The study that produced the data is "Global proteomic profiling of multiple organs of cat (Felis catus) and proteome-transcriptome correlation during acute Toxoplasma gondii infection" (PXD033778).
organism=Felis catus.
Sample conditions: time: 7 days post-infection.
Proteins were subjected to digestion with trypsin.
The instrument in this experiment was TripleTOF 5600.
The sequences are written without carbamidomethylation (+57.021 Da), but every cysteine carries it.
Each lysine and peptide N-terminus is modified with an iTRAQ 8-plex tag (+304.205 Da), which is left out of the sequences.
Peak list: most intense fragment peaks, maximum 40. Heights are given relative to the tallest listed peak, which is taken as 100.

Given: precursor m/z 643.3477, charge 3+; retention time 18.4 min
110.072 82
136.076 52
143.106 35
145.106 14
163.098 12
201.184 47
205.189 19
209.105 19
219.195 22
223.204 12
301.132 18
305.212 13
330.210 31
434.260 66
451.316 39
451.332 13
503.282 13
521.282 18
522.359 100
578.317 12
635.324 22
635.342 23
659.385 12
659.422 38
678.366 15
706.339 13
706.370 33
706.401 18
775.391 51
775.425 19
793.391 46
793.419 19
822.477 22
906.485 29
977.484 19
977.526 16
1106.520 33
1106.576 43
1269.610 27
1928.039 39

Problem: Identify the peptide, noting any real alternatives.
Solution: ESGGASLAEYHAK
Confidence in the match: 99%

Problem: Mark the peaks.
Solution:
522.359	y2+
110.072	imm H
434.260	b1+
136.076	imm Y
775.391	b6-H2O+
793.391	b6+
1106.576	b9+
1928.039	parent+
451.316	y1+
659.422	y3+
706.370	b5+
330.210	y3++
906.485	b7+
1269.610	b10+
822.477	y4+
635.324	b4+
209.105	int. HA
521.282	b2+
301.132	int. YH
977.526	b8+
305.212	whole tag
503.282	b2-H2O+
578.317	b3+